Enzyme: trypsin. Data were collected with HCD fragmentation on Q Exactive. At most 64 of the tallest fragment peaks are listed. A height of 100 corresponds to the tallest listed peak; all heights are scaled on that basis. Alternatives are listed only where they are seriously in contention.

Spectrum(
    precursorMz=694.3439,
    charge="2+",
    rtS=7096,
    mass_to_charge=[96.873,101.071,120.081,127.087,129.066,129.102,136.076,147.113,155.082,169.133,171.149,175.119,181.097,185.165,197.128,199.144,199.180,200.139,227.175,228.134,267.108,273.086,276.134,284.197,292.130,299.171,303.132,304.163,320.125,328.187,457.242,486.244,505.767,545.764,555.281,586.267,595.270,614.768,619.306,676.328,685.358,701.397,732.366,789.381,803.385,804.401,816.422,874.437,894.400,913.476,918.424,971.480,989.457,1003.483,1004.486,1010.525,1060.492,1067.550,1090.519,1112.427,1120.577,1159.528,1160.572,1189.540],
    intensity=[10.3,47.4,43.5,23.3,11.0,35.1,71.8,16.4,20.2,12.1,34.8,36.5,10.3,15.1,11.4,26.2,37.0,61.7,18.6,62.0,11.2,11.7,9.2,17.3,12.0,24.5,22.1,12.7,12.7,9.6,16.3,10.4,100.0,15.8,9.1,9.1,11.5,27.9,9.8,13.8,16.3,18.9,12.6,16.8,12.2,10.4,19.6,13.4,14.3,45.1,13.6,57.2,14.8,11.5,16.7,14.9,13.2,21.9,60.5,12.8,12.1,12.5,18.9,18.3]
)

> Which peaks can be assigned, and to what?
{"175.119": "y1 +R", "555.281": "y4 +GWH", "789.381": "y6 +SF", "918.424": "y7 +E", "989.457": "y8 +A", "1060.492": "y9 +A", "1189.540": "y10 +E", "595.270": "y10^2", "199.144": "b2 +VV", "328.187": "b3 +E", "586.267": "y10-H2O^2", "171.149": "a2", "120.081": "imm. F"}

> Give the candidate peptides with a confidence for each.
1. VVEAAESFGWHR [99%]